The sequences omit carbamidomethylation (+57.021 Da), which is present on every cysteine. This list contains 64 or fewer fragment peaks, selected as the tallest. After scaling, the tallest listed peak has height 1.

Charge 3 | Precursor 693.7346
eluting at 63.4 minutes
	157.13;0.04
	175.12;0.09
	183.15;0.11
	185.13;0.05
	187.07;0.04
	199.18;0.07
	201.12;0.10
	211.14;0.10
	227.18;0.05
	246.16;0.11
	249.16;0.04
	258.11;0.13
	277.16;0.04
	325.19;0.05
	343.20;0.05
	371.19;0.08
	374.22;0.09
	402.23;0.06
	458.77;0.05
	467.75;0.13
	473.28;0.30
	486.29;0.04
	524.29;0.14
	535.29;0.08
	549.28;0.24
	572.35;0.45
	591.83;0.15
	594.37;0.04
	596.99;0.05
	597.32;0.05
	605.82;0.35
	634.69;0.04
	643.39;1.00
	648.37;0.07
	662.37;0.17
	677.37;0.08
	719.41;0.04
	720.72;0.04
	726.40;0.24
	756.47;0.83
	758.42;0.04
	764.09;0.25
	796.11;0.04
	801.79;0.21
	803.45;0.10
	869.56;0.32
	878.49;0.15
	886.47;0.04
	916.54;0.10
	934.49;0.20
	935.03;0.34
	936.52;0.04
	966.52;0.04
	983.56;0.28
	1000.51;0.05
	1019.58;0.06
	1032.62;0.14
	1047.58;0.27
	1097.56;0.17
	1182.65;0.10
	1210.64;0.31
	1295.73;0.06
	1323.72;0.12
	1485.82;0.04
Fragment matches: y1+ +R at 175.12, y2+ +A at 246.16, y3+ +Q at 374.22, y4+ +V at 473.28, y5+ +V at 572.35, y6+ +A at 643.39, y7+ +L at 756.47, y8+ +L at 869.56, y9+ +Y at 1032.62, y14+ at 1485.82, y16++ +NR at 878.49, y17++ +L at 935.03, y18++ +P at 983.56, b2+ +LP at 211.14, b5+ +LNR at 594.37, b9+ at 916.54, b9++ at 458.77, b10+ +M at 1047.58, b10++ at 524.29, b11+ +Y at 1210.64, b11++ at 605.82, b12+ +L at 1323.72, b12++ at 662.37, a2+ at 183.15, a10+ at 1019.58, a11+ at 1182.65, a12+ at 1295.73, internal LA-CO at 157.13, internal LA at 185.13, internal LL-CO at 199.18, internal LL at 227.18, internal YL-CO at 249.16, internal YL at 277.16, internal PLN at 325.19
Putative peptide: LPLNRPPGAMYLLAVVQAR
P(correct): 99%
PTMs: none; Chemical formula: C95H159N27O23S; Calculated monoisotopic mass: 2078.1823 Da; Precursor mass error: -0.2 ppm; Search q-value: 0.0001; Observed mass: 2078.182 Da; Order not fixed by the main ion series: N4-R5, P6-A9

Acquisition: Organism: Drosophila melanogaster. Sample details: material: ovary; genotype: transgenic Zucchini-TurboID; treatment: bait: Zucchini-TurboID; extract: streptavidin-enriched biotinylated peptides. Peptides were produced with trypsin as the protease. The instrument in this experiment was Orbitrap Eclipse; ions were fragmented by HCD.